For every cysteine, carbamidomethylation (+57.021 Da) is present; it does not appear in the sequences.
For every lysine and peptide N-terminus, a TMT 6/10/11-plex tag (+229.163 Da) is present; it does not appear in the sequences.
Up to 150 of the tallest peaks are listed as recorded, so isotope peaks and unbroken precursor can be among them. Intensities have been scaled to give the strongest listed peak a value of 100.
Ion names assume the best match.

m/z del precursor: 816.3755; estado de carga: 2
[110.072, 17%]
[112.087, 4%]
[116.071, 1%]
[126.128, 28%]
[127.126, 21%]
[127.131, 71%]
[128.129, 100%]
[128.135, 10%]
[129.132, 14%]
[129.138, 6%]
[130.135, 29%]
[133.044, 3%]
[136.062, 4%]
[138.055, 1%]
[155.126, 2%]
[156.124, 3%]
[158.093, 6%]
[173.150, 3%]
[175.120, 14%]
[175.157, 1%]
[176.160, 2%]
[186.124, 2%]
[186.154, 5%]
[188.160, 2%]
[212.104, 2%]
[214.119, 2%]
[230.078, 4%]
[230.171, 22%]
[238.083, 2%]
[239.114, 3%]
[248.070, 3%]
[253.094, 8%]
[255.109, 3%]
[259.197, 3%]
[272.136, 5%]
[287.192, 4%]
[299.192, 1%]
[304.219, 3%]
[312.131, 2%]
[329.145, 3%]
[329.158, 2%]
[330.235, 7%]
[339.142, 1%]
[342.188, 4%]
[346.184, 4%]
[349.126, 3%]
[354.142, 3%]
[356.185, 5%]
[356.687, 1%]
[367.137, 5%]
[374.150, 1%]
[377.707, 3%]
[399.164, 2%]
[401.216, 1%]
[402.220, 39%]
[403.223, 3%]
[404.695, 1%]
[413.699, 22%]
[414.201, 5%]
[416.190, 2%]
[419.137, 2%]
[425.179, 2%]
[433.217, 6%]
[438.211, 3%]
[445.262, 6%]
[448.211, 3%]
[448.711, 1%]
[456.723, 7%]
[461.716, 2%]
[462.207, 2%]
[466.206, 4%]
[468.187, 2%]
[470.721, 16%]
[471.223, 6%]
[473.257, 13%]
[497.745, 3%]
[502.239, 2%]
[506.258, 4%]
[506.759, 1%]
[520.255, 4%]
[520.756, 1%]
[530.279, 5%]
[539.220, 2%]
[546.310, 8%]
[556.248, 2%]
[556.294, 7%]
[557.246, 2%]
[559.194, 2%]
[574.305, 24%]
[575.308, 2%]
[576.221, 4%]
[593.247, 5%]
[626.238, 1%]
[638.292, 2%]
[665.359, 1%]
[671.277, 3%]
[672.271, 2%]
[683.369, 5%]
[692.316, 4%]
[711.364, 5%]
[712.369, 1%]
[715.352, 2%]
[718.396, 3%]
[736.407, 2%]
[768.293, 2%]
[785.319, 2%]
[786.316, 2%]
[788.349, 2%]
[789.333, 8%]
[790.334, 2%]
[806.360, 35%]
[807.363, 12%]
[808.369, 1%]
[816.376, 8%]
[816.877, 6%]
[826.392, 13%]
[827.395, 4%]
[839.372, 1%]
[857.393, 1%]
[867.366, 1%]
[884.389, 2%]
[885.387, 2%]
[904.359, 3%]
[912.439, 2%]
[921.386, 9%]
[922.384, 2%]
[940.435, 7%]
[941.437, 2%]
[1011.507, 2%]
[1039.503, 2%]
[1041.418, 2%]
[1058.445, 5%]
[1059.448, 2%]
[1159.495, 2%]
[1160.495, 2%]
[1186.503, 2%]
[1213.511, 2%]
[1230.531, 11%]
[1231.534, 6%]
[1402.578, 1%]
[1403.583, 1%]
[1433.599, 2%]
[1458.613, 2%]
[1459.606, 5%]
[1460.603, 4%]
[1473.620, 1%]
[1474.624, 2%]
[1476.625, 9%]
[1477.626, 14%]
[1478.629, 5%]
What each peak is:
- y1 +R, 175.120
- y3 +GN, 346.184
- y4 +S, 433.217
- y5 +C, 593.247
- y6 +V, 692.316
- y7 +N, 806.360
- y8 +D, 921.386
- y9 +H, 1058.445
- y10 +T, 1159.495
- y11 +A, 1230.531
- b1 +G, 287.192
- b2 +N[Deamidated], 402.220
- b3 +A, 473.257
- b4 +T, 574.305
- b5 +H, 711.364
- b6 +D, 826.392
- b6++, 413.699
- b7 +N, 940.435
- b7++, 470.721
- b8 +V, 1039.503
- b8++, 520.255
- y1-NH3, 158.093
- y2-NH3, 272.136
- y3-NH3, 329.158
- y4-NH3, 416.190
- y5-NH3, 576.221
- y7-H2O, 788.349
- y7-NH3, 789.333
- y8-NH3, 904.359
- y9-NH3, 1041.418
- y11-NH3, 1213.511
- b4-H2O, 556.294
- b6-H2O++, 404.695
- b7-H2O++, 461.716
- b7-NH3++, 462.207
- a1, 259.197
- a3, 445.262
- a4, 546.310
- a5, 683.369
- a7, 912.439
- a8, 1011.507
- precursor++, 816.376
- internal NV-CO, 186.124
- internal NV, 214.119
- internal DN, 230.078
- internal TH, 239.114
- internal CS, 248.070
- internal HD, 253.094
- internal DNV, 329.145
- internal THD, 354.142
- internal HDN, 367.137
- internal NVC, 374.150
- internal CSGN, 419.137
- internal N[Deamidated]ATH, 425.179
- internal HDNV, 466.206
- internal THDN, 468.187
- Imm-H, 110.072
- Imm-R-NH3, 112.087
- Imm-C(cam), 133.044
- cleaved tag, 230.171
- reporter ion, 126.128
- reporter ion, 127.126
- reporter ion, 127.131
- reporter ion, 128.129
- reporter ion, 128.135
- reporter ion, 129.132
- reporter ion, 129.138
- reporter ion, 130.135
- b2 isotope, 403.223
- b6++ isotope, 414.201
- b7++ isotope, 471.223
- b8++ isotope, 520.756
- b4 isotope, 575.308
- b5 isotope, 712.369
- y7-NH3 isotope, 790.334
- y7 isotope, 807.363
- y7 2nd isotope, 808.369
- precursor++ isotope, 816.877
- b6 isotope, 827.395
- y8 isotope, 922.384
- b7 isotope, 941.437
- y9 isotope, 1059.448
- y10 isotope, 1160.495
- y11 isotope, 1231.534
Best candidate: GN[Deamidated]ATHDNVCSGNR [0.99]
Modifications: deamidation on N2
Calculated monoisotopic mass: 1630.7321 Da
Error: +2.7 ppm
Matched intensity: 80%
Cleavages seen: 11 of 12
Taxon: Mus musculus
Neutral mass: 1630.736 Da
Residues the ladder does not order: G11-N12

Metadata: Source organism: Mus musculus. Experimental condition: strain: C57BL/6J; material: pancreatic islets.